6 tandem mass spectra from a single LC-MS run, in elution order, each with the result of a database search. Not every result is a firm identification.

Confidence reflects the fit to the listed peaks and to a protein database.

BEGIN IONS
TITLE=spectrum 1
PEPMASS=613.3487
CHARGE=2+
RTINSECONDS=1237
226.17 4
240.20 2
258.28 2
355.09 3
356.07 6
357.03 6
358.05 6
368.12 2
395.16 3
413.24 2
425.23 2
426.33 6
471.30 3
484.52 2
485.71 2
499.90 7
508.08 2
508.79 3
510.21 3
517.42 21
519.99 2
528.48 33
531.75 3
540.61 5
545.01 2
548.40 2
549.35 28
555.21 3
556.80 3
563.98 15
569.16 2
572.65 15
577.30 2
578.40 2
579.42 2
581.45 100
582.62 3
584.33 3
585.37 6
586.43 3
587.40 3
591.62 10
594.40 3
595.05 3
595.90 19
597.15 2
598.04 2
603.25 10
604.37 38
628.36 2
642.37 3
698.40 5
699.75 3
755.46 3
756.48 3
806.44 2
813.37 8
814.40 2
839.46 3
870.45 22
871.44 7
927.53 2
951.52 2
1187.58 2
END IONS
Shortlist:
1) (+57.02)-VAKDLNPGVQK | 50%
2) VAK(+57.02)DLNPGVQK | 15%
Positional isomers that this scan does not fully resolve.
Explained peaks for the first candidate: y4-H2O (413.24), b4 (471.30), y9(2+) (499.90), y5 (528.48), b5 (584.33), precursor-H2O(2+) (604.37), y6 (642.37), b6 (698.40), y7 (755.46), y8 (870.45), y8 M+1 (871.44), b9 (951.52)

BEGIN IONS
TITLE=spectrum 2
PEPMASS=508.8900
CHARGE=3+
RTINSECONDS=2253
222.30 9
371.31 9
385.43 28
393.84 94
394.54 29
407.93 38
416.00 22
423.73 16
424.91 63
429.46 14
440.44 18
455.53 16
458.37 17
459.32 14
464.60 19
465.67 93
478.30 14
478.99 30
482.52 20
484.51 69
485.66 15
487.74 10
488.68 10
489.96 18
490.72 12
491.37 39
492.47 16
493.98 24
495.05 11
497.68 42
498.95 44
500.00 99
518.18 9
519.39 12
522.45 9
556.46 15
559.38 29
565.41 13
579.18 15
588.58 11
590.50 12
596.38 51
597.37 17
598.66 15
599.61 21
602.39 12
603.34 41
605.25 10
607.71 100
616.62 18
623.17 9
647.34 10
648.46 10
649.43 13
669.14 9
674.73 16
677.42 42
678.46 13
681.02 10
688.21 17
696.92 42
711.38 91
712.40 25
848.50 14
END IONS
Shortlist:
1) (+57.02)-NRYWHDNC(+57.02)FR | 65%
Explained peaks: b5(2+) (407.93), y6(2+) (424.91), b6(2+) (465.67), b3 (491.37), b3 M+1 (492.47), b7(2+) (522.45), y4 (596.38), y4 M+1 (597.37), y8(2+) (599.61), b8(2+) (602.39), a4 (649.43), b4 or y9(2+) (677.42), y5 (711.38), y5 M+1 (712.40), y6 (848.50)

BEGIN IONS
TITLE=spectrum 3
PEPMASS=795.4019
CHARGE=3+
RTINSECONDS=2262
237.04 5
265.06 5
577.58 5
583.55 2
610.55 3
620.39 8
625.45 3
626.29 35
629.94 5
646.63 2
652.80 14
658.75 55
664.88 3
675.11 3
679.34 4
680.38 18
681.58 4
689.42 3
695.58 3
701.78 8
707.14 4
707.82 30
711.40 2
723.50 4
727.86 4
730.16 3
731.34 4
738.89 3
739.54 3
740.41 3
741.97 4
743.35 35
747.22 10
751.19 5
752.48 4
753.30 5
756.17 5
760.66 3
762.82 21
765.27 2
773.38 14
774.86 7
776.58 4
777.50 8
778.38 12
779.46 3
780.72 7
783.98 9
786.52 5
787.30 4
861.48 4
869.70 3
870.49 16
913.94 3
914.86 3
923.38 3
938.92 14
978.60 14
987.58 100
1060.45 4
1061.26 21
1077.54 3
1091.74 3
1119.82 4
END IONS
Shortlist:
1) TYFPHFDVSHGSAQVKGH(+57.02)GKK | 15%
2) TYFPHFDVSHGSAQVKGHGK(+57.02)K | 15%
Positional isomers that this scan does not fully resolve.
Explained peaks for the first candidate: a2 (237.04), b2 (265.06), y17(3+) (626.29), y18(3+) (658.75), y13-H2O(2+) (680.38), y13(2+) (689.42), y19(3+) (707.82), y6 (711.40), y14(2+) (738.89), y17(2+) (938.92)

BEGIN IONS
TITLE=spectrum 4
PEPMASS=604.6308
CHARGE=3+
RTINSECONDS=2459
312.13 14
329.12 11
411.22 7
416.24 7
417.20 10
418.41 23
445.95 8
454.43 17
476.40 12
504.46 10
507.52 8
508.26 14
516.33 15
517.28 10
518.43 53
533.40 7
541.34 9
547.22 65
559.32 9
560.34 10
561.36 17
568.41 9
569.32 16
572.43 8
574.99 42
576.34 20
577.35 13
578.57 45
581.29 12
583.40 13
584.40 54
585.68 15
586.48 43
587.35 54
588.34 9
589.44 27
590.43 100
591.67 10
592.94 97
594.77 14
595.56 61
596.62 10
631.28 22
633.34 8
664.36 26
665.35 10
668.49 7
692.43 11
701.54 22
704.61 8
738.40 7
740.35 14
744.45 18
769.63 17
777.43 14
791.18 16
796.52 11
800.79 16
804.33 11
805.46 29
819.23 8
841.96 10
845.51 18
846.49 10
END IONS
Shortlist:
1) LYHH(+57.02)NNAQLGMAVMR | 15%
2) LYH(+57.02)HNNAQLGMAVMR | 15%
3) (+57.02)-LYHHNNAQLGMAVMR | 10%
Positional isomers that this scan does not fully resolve.
Explained peaks for the first candidate: b7(2+) (454.43), y4 (476.40), b8(2+) (518.43), b9(2+) (574.99), y6 (664.36), y6 M+1 (665.35), b12(2+) (704.61), y7 (777.43)

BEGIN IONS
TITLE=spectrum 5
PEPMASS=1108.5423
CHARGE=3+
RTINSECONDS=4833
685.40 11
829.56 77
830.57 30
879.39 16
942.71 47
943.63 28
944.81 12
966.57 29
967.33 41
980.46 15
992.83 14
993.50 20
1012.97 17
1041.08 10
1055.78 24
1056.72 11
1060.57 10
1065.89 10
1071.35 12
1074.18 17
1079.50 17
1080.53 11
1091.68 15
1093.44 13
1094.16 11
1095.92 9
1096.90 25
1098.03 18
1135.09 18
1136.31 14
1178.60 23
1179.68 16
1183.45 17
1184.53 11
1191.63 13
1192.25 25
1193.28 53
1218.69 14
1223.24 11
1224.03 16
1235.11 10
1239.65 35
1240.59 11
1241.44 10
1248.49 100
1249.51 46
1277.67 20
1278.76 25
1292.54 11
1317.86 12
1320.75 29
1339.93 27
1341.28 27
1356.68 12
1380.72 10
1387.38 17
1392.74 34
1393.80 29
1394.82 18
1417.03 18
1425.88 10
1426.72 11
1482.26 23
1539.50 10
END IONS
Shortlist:
1) C(+39.99)QGGNNAGHTVVVDGKEYDFHLLPSGIINTK | 35%
Explained peaks: b7 (685.40), y8 (829.56), y8 M+1 (830.57), b9 (879.39), y9 (942.71), y9 M+1 (943.63), y17(2+) (966.57), b10 (980.46), y10 (1055.78), y10 M+1 (1056.72), b11 (1079.50), b11 M+1 (1080.53), b21(2+) (1135.09), b12 (1178.60), b12 M+1 (1179.68), b22(2+) (1191.63), y22(2+) (1223.24), b23(2+) (1248.49), b13 (1277.67), y12 (1339.93), b14 (1392.74), b14 M+1 (1393.80)

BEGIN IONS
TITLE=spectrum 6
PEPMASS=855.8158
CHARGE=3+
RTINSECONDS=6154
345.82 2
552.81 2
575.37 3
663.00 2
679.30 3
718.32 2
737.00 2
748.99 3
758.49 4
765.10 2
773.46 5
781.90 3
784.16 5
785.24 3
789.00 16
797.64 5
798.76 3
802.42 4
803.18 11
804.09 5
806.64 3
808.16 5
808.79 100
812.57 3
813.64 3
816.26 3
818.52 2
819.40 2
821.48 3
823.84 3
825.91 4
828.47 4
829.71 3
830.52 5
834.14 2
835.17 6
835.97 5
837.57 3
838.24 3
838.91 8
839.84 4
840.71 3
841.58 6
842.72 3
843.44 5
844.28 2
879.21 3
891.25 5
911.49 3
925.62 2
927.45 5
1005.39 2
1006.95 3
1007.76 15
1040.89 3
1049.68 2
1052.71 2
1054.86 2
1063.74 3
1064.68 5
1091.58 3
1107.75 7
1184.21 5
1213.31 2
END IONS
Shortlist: no confident match

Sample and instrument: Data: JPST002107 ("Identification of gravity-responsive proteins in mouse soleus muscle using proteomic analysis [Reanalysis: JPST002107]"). The sample was prepared from Mus musculus. The digestion used trypsin. The experiment used LTQ Orbitrap Elite as its mass spectrometer. Fragment masses are of low resolution, good to about 0.5 m/z.